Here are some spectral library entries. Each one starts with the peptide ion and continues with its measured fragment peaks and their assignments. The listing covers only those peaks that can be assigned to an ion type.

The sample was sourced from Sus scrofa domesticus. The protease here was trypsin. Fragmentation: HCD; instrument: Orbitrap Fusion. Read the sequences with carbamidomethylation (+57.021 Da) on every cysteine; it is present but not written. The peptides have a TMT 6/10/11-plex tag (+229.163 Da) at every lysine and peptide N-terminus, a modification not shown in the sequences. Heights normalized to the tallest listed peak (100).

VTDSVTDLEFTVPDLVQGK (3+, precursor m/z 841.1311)
120.081 19 F immonium
213.086 23 internal-PD
217.081 10 internal-TD
230.170 20 cleaved tag
231.112 15 internal-FT-H2O
249.123 8 internal-FT
326.171 30 internal-PDL
330.165 10 internal-TDL
376.275 15 y1
433.297 37 y2
545.315 16 b3
561.356 46 y3
632.346 27 b4
660.425 27 y4
703.415 10 a5
731.411 35 b5
773.504 13 y5
832.461 18 b6
888.530 10 y6
947.487 100 b7
985.586 96 y7
1060.573 27 b8
1189.612 14 b9
Confidence: 0.99

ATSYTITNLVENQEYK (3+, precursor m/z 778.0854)
230.169 100 cleaved tag
376.275 95 y1
539.338 72 y2
652.349 23 b4
668.378 19 y3
735.384 20 b5-H2O
753.395 45 b5
848.470 11 b6-H2O
910.480 15 y5
949.516 9 b7-H2O
967.525 8 b7
1039.522 12 y6
1081.569 15 b8
Confidence: 0.99